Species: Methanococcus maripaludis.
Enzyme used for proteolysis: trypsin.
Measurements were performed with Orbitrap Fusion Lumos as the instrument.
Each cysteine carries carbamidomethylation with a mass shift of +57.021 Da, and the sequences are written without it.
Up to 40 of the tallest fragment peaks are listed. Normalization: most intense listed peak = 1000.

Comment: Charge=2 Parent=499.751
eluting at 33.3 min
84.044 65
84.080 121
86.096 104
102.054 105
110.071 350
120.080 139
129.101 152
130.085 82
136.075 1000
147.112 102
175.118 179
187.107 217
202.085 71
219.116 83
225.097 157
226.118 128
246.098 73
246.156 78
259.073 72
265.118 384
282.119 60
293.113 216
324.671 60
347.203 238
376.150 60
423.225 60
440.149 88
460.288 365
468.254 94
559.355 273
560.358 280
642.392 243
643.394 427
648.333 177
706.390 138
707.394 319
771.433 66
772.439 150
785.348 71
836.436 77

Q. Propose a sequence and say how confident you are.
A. {"YEM[+15.9949]VLTAR": "99%"}

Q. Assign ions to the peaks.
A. 136.08 immonium Y; 265.12 a2; 460.29 y4; 559.36 y5; 642.39 y6-CH4SO; 347.20 y3; 293.11 b2; 175.12 y1; 706.39 y6; 102.05 immonium E; 86.10 immonium L/I; 440.15 b3; 246.16 y2; 771.43 y7-CH4SO; 84.04 immonium E-H2O; 376.15 b3-CH4SO

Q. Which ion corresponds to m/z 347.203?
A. The m/z 347.203 peak is y3, meaning the last 3 residues (TAR), charge 1+.

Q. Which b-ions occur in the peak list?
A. b2 and b3.

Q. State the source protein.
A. Uncharacterized protein (HNP85_000039, A0A8T4H391), residues 22 to 29 (other genes whose proteins hold it: 3).